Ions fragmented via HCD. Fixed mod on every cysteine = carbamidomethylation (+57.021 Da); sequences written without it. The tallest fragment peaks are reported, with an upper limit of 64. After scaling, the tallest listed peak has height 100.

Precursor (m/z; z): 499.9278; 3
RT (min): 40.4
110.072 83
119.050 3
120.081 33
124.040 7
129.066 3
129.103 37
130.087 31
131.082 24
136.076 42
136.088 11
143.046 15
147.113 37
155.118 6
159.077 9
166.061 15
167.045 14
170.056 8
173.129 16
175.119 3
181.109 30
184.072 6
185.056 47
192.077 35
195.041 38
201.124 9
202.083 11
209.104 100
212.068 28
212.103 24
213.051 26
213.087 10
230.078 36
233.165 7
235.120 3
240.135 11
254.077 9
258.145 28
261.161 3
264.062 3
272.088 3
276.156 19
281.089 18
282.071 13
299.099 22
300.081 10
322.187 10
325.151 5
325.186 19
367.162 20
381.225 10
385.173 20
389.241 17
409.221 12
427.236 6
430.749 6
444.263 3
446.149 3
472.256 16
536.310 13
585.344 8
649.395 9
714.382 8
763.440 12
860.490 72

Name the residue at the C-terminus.
Lysine (K).

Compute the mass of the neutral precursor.
With 1.00728 as the proton mass, (m/z − 1.00728) × 3 = 1496.762 Da.

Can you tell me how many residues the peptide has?
Peptide length = 13 residues.

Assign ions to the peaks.
ion	m/z
int(AH)	209.104
immonium H	110.072
y7	860.490
y1-H2O	129.103
y1	147.113
b2	230.078
immonium F	120.081
y1-NH3	130.087
int(AH-CO)	181.109
y2-H2O	258.145
b2-H2O	212.068
b2-NH3	213.051
int(PN)	212.103
b3-H2O	299.099
int(PNL)	325.186
y2	276.156
y3	389.241
int(PNLF)	472.256
int(SL-CO)	173.129
y4	536.310
int(SLAH)	409.221
y6	763.440
a2	202.083
int(LAH)	322.187
b3-NH3	300.081
y5	649.395
int(SL)	201.124
int(PNLFI)	585.344
int(PNLFIE)	714.382
int(LF-CO)	233.165
y7++	430.749
int(HP)	235.120
int(LF)	261.161

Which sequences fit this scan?
DNSLAHPNLFIEK (confidence 0.99)

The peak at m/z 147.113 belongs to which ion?
m/z 147.113 is y1: the last residue (K), charge 1+.

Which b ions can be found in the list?
b2.

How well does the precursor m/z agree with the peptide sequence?
The calculated m/z comes out at 499.9281, for an error of -0.5 ppm.

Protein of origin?
Serine/Arginine-related protein 53 (RSRC1, Q96IZ7), residues 297 to 309.